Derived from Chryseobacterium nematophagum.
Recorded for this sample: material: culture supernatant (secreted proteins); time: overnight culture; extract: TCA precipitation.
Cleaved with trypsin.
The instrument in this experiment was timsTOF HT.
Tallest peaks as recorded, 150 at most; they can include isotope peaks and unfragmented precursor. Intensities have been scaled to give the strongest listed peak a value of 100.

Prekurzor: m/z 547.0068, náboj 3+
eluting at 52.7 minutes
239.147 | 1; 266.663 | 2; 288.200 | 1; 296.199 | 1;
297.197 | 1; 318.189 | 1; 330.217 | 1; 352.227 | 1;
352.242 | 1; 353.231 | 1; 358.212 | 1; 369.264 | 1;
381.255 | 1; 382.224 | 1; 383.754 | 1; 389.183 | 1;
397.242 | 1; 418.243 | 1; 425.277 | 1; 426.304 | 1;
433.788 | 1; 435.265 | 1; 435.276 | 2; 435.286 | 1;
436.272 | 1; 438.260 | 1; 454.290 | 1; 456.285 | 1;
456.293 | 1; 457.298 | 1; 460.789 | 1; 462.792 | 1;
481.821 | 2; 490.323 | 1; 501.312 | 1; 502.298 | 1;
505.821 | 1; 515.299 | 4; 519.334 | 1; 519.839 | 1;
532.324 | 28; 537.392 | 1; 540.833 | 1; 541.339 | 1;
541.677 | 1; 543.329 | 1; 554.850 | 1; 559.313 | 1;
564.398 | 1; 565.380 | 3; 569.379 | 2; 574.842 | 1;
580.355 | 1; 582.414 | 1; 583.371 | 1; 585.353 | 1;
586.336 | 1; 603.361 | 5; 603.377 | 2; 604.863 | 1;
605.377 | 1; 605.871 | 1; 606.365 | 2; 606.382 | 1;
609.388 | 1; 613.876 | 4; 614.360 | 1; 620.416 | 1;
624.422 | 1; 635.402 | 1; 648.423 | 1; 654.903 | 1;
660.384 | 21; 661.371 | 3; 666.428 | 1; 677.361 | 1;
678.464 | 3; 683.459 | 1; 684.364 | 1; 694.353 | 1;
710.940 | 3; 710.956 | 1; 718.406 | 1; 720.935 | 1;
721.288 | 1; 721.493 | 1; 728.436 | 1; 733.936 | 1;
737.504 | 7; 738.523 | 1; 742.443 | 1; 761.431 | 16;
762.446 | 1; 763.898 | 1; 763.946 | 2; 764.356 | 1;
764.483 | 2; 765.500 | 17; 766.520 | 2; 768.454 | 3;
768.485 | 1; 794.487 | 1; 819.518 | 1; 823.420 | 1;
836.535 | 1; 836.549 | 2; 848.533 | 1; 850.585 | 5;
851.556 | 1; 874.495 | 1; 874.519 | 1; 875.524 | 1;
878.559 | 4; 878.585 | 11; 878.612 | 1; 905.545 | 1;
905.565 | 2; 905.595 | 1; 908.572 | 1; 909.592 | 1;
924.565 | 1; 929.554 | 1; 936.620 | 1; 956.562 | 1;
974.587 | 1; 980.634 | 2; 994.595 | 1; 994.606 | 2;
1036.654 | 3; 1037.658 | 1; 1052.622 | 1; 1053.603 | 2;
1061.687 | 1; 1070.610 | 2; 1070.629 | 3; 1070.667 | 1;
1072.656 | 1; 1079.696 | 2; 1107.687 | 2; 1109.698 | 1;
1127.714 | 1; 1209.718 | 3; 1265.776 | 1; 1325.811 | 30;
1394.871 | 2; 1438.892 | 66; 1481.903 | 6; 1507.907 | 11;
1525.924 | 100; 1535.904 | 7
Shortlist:
1. LSLVRPVLTGAPFLR (prob. 0.99)
Matched intensity: 74% | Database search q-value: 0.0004 | Protein match: Type IX secretion system protein PorV domain-containing protein (D1631_08170, A0A3M7LDE2) | Position in protein: 24-38 | Cleavage: one end was not made by the enzyme | Stretches of unproven order: L14-R15
Annotation:
- y(2), 288.200
- y(3), 435.276
- y(4), 532.324
- y(4)^2, 266.663
- y(5), 603.361
- y(6), 660.384
- y(7), 761.431
- y(8), 874.519
- y(10), 1070.629
- y(11)^2, 613.876
- y(12), 1325.811
- y(13), 1438.892
- y(14), 1525.924
- b(5), 569.379
- b(6), 666.428
- b(7), 765.500
- b(8), 878.585
- b(9)^2, 490.323
- b(10), 1036.654
- b(11), 1107.687
- y(3)-17, 418.243
- y(4)-17, 515.299
- y(5)-17, 586.336
- y(9)-17, 956.562
- y(10)-18, 1052.622
- y(10)-17, 1053.603
- y(11)-17, 1209.718
- y(11)-18^2, 604.863
- y(12)-17^2, 654.903
- y(13)-18^2, 710.940
- y(14)-18, 1507.907
- b(3)-18, 296.199
- b(6)-18, 648.423
- a(7), 737.504
- a(8), 850.585
- a(11), 1079.696
- p-17^3, 541.339
- internal VRP, 353.231
- internal PFL, 358.212
- internal LVR, 369.264
- internal SLVR, 456.293
- p-17^3 13C, 541.677
- y(8) 13C, 875.524
- b(10) 13C, 1037.658